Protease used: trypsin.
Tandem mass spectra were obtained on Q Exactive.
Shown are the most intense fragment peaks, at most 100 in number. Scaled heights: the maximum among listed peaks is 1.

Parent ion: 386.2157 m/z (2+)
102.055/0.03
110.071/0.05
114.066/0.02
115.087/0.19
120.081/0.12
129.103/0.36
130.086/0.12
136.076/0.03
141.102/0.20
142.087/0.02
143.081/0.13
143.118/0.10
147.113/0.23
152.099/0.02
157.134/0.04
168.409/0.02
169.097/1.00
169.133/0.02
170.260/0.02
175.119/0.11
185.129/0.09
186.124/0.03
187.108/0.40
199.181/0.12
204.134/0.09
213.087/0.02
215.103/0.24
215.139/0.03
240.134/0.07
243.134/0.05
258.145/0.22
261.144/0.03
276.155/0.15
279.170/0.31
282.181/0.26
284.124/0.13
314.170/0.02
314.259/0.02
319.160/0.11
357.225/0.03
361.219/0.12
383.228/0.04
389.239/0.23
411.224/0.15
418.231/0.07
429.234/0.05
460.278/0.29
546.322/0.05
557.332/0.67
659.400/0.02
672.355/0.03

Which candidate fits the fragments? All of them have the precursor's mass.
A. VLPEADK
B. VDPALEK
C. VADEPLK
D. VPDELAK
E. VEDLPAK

B, which is VDPALEK. Matched ions (b and y): 2 for A, 8 for B, 2 for C, 3 for D and 2 for E.

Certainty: very strong
Fragment assignments: 102.055 Imm-E | 129.103 y1-H2O | 130.086 y1-NH3 | 141.102 internal PA-CO | 147.113 y1 | 157.134 internal AL-CO | 169.097 internal PA | 185.129 internal AL | 187.108 a2 | 213.087 internal DP | 215.103 b2 | 215.139 internal LE-CO | 243.134 internal LE | 258.145 y2-H2O | 276.155 y2 | 279.170 y5++ | 282.181 internal PAL | 284.124 internal DPA | 314.170 internal ALE | 389.239 y3 | 411.224 internal PALE | 460.278 y4 | 557.332 y5 | 672.355 y6